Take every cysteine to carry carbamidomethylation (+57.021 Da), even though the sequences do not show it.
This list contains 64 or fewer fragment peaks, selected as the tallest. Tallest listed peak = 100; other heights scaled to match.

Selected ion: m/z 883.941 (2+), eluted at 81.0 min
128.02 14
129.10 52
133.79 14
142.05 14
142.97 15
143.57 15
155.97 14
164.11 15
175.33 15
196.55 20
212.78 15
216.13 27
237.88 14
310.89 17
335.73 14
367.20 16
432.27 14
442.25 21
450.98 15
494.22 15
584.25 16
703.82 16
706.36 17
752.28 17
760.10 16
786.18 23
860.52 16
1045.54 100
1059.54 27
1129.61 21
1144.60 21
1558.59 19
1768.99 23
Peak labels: 706.36 is y(6), 1045.54 is y(9) +PEL, 1144.60 is y(10) +V, 216.13 is b(2) +SK, 494.22 is b(4) +YD, 129.10 is y(1)-H2O
Rank 1: SKYDEVPELLSETEK
Posterior probability: 0.90
Mods: none
Bond coverage: 5 of 14
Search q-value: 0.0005
From protein: Bifunctional purine biosynthesis protein ATIC (ATIC, A0A671X2J0)
Position in protein: 518-532

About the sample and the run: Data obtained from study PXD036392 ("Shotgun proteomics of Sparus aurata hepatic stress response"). Species: Sparus aurata. The protein sample was treated with trypsin for digestion. Acquisition was done on Q Exactive.